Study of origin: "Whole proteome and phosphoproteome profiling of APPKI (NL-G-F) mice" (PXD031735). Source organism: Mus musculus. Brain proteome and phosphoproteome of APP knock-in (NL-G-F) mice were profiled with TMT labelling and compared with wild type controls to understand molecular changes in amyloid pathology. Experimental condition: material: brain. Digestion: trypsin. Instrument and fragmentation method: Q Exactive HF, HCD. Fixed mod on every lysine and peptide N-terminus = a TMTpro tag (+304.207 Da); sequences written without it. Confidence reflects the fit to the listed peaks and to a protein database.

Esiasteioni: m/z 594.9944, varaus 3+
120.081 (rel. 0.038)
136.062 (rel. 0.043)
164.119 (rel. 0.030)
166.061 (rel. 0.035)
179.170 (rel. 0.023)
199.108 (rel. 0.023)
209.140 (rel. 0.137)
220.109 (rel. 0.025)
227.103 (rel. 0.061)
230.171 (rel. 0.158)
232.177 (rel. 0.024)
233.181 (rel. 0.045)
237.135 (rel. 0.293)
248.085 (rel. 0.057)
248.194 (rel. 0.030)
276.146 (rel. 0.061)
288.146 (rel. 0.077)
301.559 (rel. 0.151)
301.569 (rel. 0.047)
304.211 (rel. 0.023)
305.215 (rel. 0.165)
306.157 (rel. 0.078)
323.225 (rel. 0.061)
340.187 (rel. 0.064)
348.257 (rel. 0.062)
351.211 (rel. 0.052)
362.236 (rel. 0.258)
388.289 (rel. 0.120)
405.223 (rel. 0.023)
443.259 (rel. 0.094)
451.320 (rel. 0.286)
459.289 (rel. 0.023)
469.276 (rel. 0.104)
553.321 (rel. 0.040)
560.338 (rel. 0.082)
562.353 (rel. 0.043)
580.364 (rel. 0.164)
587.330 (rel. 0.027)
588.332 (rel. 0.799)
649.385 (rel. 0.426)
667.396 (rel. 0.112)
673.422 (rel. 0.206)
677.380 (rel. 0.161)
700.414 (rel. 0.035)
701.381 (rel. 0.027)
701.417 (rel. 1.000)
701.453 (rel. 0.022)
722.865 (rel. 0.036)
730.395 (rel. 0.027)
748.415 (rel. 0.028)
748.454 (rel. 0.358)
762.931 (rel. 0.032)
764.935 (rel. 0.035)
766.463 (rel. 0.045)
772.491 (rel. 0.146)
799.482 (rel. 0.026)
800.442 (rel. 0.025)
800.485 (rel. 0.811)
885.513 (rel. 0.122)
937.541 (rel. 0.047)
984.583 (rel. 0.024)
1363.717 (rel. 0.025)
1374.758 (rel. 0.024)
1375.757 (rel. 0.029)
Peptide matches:
#1 GPELVHVS(ph)EK, probability 99%
Formula: C64[13C]14H130N15[15N]4O25P | Precursor mass error: +2.2 ppm | Cleavages seen: 8 of 9 | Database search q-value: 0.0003
Peak assignments: 701.417 is b4; 800.485 is b5; 588.332 is b3; 649.385 is y3-H3PO4; 748.454 is y4-H3PO4; 237.135 is internal-VH; 451.320 is y1; 362.236 is b1; 673.422 is a4; 305.215 is whole tag; 580.364 is y2; 772.491 is a5; 209.140 is internal-VH-CO; 885.513 is y5-H3PO4; 469.276 is b6++; 443.259 is y5-H3PO4++; 560.338 is a3; 340.187 is internal-PEL; 227.103 is internal-PE; 937.541 is b6; 562.353 is y2-H2O; 553.321 is b8-H3PO4++; 984.583 is y6-H3PO4; 199.108 is internal-PE-CO; 459.289 is b2